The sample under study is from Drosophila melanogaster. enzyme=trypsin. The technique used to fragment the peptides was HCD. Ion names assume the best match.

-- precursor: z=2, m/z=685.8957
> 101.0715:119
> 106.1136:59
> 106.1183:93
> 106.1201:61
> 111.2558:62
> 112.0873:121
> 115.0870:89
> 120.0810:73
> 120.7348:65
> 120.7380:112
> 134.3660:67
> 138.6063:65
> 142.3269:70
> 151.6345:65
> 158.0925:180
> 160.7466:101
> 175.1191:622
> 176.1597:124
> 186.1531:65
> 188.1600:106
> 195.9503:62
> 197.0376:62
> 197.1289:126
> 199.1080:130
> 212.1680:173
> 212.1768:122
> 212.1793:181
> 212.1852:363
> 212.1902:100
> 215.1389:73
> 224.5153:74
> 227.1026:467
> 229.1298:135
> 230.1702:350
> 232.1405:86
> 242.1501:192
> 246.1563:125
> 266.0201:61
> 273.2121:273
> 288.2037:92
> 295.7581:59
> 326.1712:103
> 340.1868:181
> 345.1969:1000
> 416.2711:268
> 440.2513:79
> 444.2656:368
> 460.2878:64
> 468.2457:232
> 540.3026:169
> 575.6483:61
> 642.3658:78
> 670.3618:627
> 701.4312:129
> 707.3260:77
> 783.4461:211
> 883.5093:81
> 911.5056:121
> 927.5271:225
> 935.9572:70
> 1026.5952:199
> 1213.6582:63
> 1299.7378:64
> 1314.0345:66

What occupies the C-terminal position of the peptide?
R, that is, arginine.

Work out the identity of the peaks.
175.1191: y_1 +R | 246.1563: y_2 +A | 460.2878: y_4 +LT | 701.4312: y_6 +LQ | 927.5271: y_8 +PE | 1026.5952: y_9 +V | 345.1969: b_1 +[TMT6plex]-D | 444.2656: b_2 +V | 670.3618: b_4 +PE | 783.4461: b_5 +L | 911.5056: b_6 +Q | 158.0925: y_1-NH3 | 229.1298: y_2-NH3 | 416.2711: a_2 | 642.3658: a_4 | 883.5093: a_6 | 197.1289: int VP | 199.1080: int PE-CO | 215.1389: int LT | 227.1026: int PE | 242.1501: int LQ | 326.1712: int VPE | 340.1868: int PEL | 468.2457: int PELQ | 101.0715: immonium Q | 112.0873: immonium R-NH3 | 230.1702: tag ion

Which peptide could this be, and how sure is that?
[TMT6plex]-DVPELQLTAR
Probability correct: 99%